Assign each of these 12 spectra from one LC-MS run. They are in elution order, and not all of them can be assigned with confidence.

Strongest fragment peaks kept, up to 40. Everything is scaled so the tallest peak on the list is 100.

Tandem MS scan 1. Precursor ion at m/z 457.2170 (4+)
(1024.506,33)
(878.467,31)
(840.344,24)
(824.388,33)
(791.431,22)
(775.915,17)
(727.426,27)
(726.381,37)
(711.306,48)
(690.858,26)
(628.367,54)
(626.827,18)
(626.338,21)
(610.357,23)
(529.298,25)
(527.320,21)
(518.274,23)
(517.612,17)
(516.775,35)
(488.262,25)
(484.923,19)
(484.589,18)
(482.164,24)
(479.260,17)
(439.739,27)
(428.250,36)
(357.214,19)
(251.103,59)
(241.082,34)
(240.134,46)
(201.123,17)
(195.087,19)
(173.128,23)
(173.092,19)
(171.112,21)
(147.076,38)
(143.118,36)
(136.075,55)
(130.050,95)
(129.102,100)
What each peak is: 791.431 [y8], 878.467 [y9 +S], 439.739 [y9 2+], 488.262 [y10 2+ +P], 516.775 [y11 2+ +G], 626.827 [y13 2+ +GY], 201.123 [y2-H2O], 479.260 [y10-H2O 2+], 251.103 [a2], 136.075 [Imm-Y]
Best match: DYGHTGYGPSGGSRKSIS
Reliability: good
Runners-up: -
Elemental formula: C77H116N24O28
Mass error: -0.1 ppm
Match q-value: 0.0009

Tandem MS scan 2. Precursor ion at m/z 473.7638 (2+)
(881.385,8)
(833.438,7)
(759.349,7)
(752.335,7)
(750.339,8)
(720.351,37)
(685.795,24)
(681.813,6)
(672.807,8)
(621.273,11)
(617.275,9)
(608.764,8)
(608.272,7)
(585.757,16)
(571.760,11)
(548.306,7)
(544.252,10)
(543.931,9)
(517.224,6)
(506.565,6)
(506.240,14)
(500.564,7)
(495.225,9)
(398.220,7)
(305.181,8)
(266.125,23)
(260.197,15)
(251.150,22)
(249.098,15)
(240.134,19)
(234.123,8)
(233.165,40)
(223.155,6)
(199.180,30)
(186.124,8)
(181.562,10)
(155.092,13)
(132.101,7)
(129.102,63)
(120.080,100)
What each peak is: 305.181 [y3 +GKT], 548.306 [y6 +SGV], 720.351 [y8 +GD], 833.438 [y9 +I], 199.180 [a2]
Best match: LIGDSGVGKT
Reliability: tentative
Runners-up: ILGDSGVGKT (tentative)

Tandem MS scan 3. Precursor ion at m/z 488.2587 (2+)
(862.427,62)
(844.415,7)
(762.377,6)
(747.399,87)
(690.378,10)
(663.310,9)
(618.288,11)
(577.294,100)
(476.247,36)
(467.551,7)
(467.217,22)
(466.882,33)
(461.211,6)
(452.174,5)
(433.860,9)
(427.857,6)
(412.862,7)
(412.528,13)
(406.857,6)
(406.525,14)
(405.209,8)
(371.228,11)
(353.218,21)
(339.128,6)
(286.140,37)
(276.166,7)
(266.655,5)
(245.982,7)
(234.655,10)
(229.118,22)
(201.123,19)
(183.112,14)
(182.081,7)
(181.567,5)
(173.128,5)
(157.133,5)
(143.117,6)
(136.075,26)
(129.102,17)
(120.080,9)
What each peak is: 276.166 [y2 +RT], 405.209 [y3 +E], 476.247 [y4 +A], 577.294 [y5 +T], 690.378 [y6 +L], 747.399 [y7 +G], 862.427 [y8 +D], 229.118 [b2 +LD], 286.140 [b3 +G], 844.415 [y8-H2O], 201.123 [a2]
Best match: LDGLTAERT
Reliability: firm
Runners-up: -
Elemental formula: C40H70N12O16
Mass error: -0.4 ppm
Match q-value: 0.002

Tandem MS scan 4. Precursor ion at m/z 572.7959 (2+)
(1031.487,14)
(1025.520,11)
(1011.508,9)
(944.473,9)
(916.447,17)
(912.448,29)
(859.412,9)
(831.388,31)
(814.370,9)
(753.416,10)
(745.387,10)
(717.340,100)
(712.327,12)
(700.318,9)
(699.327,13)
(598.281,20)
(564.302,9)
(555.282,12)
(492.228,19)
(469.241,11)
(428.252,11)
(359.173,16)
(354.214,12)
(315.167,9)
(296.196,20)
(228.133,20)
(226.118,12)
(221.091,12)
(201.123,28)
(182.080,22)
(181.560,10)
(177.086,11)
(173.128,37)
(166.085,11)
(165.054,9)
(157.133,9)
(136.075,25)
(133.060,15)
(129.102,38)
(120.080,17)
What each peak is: 492.228 [y4], 717.340 [y6 +PQ], 359.173 [y6 2+], 831.388 [y7 +N], 944.473 [y8 +I], 1031.487 [y9 +S], 201.123 [b2 +LS], 428.252 [b4 +IN], 1025.520 [b9], 699.327 [y6-H2O], 700.318 [y6-NH3], 814.370 [y7-NH3], 296.196 [b3-H2O], 173.128 [a2], 226.118 [int(PQ)], 228.133 [int(IN)], 315.167 [int(SIN)], 354.214 [int(PQK)], 469.241 [int(PQKD)], 598.281 [int(PQKDE)]
Best match: LSINPQKDET
Reliability: firm
Runners-up: -
Elemental formula: C48H81N13O19
Mass error: +0.1 ppm
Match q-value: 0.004

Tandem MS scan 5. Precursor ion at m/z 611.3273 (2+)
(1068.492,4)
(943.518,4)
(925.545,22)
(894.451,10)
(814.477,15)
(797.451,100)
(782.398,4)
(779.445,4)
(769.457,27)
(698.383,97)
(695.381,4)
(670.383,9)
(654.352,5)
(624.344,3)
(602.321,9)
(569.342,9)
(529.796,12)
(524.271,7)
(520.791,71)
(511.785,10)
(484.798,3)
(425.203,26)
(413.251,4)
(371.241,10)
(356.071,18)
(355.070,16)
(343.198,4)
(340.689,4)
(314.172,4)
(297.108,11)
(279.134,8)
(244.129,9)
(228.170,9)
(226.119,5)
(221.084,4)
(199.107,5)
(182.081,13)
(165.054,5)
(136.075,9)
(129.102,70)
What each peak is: 182.081 [y1 +Y], 297.108 [y2 +D], 425.203 [y3 +K], 524.271 [y4 +V], 371.241 [b3 +RLT], 569.342 [b5 +PT], 698.383 [b6 +E], 797.451 [b7 +V], 925.545 [b8 +K], 520.791 [b9 2+ +D], 340.689 [b6-H2O 2+], 779.445 [b7-H2O], 511.785 [b9-H2O 2+], 670.383 [a6], 769.457 [a7], 602.321 [parent-H2O 2+], 199.107 [int(TP)], 228.170 [int(VK)], 244.129 [int(KD)], 343.198 [int(VKD)], 136.075 [Imm-Y]
Best match: RLTPTEVKDY
Reliability: firm
Runners-up: -
Elemental formula: C54H88N14O18
Mass error: -0.0 ppm
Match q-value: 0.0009

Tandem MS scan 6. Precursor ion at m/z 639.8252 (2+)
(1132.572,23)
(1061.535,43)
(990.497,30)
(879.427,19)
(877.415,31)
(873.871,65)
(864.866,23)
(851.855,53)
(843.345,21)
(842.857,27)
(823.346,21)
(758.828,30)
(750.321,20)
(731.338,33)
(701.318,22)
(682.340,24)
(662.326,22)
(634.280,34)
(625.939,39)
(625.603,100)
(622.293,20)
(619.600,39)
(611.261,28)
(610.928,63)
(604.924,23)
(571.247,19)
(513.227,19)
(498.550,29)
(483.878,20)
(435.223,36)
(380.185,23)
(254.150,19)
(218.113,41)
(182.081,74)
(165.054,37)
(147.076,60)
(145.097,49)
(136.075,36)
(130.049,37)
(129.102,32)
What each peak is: 147.076 [y1 +Q], 218.113 [y2 +A], 879.427 [y8], 877.415 [b9], 990.497 [b10 +I], 1061.535 [b11 +A], 1132.572 [b12 +A], 130.049 [y1-NH3], 731.338 [b8-NH3], 662.326 [int(PHNEIA)]
Best match: SAAGLPHNEIAAQ
Reliability: good
Runners-up: -
Elemental formula: C54H87N17O19
Mass error: -0.4 ppm
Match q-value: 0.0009

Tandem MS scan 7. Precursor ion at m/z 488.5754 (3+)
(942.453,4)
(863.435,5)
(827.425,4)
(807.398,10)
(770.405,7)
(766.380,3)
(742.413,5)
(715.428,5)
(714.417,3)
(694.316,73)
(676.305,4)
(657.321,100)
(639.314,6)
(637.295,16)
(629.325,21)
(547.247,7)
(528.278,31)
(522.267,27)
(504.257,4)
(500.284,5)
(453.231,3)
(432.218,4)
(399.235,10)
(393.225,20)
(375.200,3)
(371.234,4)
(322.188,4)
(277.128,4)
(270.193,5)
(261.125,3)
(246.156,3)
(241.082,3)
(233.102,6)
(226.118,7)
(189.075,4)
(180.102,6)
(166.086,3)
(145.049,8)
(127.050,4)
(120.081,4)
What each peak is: 166.086 [y1 +F], 322.188 [y2 +R], 393.225 [y3 +A], 522.267 [y4 +E], 637.295 [y5 +D], 694.316 [y6 +G], 807.398 [y7 +L], 270.193 [b2 +RI], 399.235 [b3 +E], 528.278 [b4 +E], 657.321 [b5 +E], 770.405 [b6 +L], 827.425 [b7 +G], 942.453 [b8 +D], 504.257 [y4-H2O], 676.305 [y6-H2O], 639.314 [b5-H2O], 500.284 [a4], 629.325 [a5], 742.413 [a6], 120.081 [Imm-F]
Best match: RIEEELGDEARF
Reliability: firm
Runners-up: -
Elemental formula: C62H98N18O23
Mass error: -0.6 ppm
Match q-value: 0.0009

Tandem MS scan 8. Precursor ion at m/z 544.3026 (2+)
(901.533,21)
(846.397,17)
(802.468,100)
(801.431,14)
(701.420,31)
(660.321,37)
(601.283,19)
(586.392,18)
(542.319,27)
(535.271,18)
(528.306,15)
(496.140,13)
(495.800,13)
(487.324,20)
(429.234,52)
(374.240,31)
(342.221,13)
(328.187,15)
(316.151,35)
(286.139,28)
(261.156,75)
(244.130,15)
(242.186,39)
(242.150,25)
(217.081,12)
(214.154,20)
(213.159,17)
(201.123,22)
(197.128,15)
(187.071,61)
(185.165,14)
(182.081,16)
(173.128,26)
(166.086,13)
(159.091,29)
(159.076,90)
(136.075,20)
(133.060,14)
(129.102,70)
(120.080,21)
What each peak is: 133.060 [y1 +N], 261.156 [y2 +K], 374.240 [y3 +I], 487.324 [y4 +I], 586.392 [y5 +V], 701.420 [y6 +D], 802.468 [y7 +T], 901.533 [y8 +V], 187.071 [b2 +DA], 286.139 [b3 +V], 601.283 [b6 +TDV], 244.130 [y2-NH3], 159.076 [a2], 173.128 [int(VT-CO)], 185.165 [int(VI-CO)], 201.123 [int(VT)], 213.159 [int(VI)], 217.081 [int(TD)], 242.186 [int(IK)], 316.151 [int(VTD)], 328.187 [int(DVI)], 429.234 [int(TDVI)]
Best match: DAVTDVIIKN
Reliability: firm
Runners-up: -
Elemental formula: C47H82N12O17
Mass error: -1.3 ppm
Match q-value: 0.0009

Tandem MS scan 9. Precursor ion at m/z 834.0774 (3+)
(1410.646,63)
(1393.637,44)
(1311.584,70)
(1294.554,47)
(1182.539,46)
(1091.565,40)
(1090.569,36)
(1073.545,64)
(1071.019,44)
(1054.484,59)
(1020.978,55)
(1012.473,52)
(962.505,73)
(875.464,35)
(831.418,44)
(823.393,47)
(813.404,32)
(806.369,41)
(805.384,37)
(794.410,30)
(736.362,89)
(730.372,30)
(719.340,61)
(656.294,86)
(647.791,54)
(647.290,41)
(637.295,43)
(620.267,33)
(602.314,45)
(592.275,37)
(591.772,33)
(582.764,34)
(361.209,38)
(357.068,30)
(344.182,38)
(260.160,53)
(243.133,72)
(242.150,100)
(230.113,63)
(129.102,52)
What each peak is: 260.160 [y2 +QL], 361.209 [y3 +T], 962.505 [y9], 1090.569 [y10 +Q], 242.150 [b2 +QI], 637.295 [b5 +EHE], 736.362 [b6 +V], 823.393 [b7 +S], 1054.484 [b10 +SSG], 1182.539 [b11 +Q], 591.772 [b11 2+], 1311.584 [b12 +E], 656.294 [b12 2+], 1410.646 [b13 +V], 1020.978 [b19 2+], 243.133 [y2-NH3], 344.182 [y3-NH3], 1073.545 [y10-NH3], 620.267 [b5-NH3], 719.340 [b6-NH3], 805.384 [b7-H2O], 806.369 [b7-NH3], 582.764 [b11-H2O 2+], 1294.554 [b12-NH3], 647.290 [b12-H2O 2+], 1393.637 [b13-NH3], 1012.473 [b19-NH3 2+], 230.113 [int(TQ)], 592.275 [b11 2+ 13C], 647.791 [b12-H2O 2+ 13C], 1091.565 [y10 13C]
Best match: QIEHEVSSSGQEVQSSAKEVTQL
Reliability: firm
Runners-up: -
Elemental formula: C103H170N30O42
Mass error: +0.6 ppm
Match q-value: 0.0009

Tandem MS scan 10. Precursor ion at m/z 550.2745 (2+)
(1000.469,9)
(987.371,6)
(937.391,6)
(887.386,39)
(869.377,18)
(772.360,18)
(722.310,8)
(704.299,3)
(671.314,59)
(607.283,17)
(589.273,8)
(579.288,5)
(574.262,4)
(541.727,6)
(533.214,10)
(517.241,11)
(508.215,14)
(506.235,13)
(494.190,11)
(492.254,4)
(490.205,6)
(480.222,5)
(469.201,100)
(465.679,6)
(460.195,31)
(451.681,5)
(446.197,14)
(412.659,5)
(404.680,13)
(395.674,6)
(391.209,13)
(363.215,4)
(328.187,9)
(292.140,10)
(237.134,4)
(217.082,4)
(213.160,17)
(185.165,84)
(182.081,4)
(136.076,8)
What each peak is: 517.241 [y4], 574.262 [y5 +G], 671.314 [y6 +P]
Best match: LIDSPGHVDF
Reliability: fair
Runners-up: VDITELHSW (speculative)

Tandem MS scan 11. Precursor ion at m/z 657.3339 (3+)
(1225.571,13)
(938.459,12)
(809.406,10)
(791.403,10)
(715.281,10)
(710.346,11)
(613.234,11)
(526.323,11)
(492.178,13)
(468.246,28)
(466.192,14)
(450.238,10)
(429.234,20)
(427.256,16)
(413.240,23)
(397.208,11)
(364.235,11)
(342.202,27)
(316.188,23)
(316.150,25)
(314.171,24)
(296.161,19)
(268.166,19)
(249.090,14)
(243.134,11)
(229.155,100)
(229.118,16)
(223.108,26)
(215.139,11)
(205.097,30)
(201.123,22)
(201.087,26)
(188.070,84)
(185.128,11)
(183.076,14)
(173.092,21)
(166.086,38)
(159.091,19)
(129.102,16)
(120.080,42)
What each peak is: 205.097 [y1 +W], 364.235 [b3 +IIH], 710.346 [b7], 938.459 [b9 +VE], 1225.571 [b12 +SAE], 791.403 [b8-H2O], 159.091 [Imm-W]
Best match: IIHGSDSVESAEKEIGLW
Reliability: good
Runners-up: -
Elemental formula: C87H136N22O30
Mass error: +0.3 ppm
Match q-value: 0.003

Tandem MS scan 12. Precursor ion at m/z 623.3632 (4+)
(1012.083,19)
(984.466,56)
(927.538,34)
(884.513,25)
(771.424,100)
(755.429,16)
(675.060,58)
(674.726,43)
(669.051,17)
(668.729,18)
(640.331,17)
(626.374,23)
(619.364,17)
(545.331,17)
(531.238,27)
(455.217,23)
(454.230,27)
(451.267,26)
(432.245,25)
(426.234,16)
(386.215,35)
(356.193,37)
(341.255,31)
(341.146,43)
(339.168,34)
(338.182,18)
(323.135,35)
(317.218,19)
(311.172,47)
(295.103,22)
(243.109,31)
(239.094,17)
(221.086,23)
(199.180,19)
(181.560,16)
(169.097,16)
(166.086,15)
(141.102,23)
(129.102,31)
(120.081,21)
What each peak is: 317.218 [y3 +GKL], 432.245 [y4 +N[Deamidated]], 545.331 [y5 +L], 771.424 [y7 +PE], 386.215 [y7 2+], 884.513 [y8 +I], 927.538 [y19 2+], 674.726 [y21 3+ +PA], 243.109 [b2 +QN], 356.193 [b3 +I], 338.182 [b3-H2O], 339.168 [b3-NH3], 451.267 [b4-H2O], 141.102 [int(PA-CO)], 169.097 [int(PA)], 341.255 [int(KVI)], 455.217 [int(PELN[Deamidated])], 640.331 [int(PELN[Deamidated]GK)], 675.060 [y21 3+ 13C]
Best match: QNIIPASTGAAKAVGKVIPELN[Deamidated]GKL
Reliability: good
Runners-up: -
Elemental formula: C111H192N30O34
Mass error: +0.8 ppm
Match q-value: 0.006

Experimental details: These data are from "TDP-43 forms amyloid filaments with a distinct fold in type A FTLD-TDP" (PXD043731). organism=Homo sapiens. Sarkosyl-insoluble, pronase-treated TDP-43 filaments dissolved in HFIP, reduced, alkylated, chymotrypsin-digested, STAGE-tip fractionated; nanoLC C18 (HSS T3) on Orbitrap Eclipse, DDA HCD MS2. The proteins were cleaved with chymotrypsin. The measurements used Orbitrap Eclipse as the mass spectrometer and HCD for fragmentation.